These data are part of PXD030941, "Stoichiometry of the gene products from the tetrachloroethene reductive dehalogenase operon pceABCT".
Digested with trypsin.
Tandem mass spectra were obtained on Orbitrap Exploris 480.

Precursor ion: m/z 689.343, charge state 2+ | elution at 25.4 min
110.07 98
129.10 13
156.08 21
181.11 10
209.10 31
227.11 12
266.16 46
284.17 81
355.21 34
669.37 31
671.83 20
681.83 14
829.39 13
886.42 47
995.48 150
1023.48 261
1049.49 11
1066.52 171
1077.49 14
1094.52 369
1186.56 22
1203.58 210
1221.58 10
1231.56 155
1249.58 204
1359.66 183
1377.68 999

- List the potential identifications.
  #1 RVVQGEC[Carbamidomethyl]GHAHK: very high

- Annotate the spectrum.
    110.07 imm. H
  129.10 y1-H2O
  181.11 int HA-CO
  209.10 int HA
  266.16 y2-H2O
  284.17 y2
  355.21 y3
  669.37 b6
  829.39 b7
  886.42 b8
  995.48 a9
  1023.48 b9
  1066.52 a10
  1077.49 b10-NH3
  1094.52 b10
  1203.58 y11-H2O
  1221.58 y11
  1231.56 b11
  1377.68 p

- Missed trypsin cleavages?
  The peptide has 1, after R1.

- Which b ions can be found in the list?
  b6, b7, b8, b9, b10 and b11.

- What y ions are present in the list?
  y2, y3 and y11.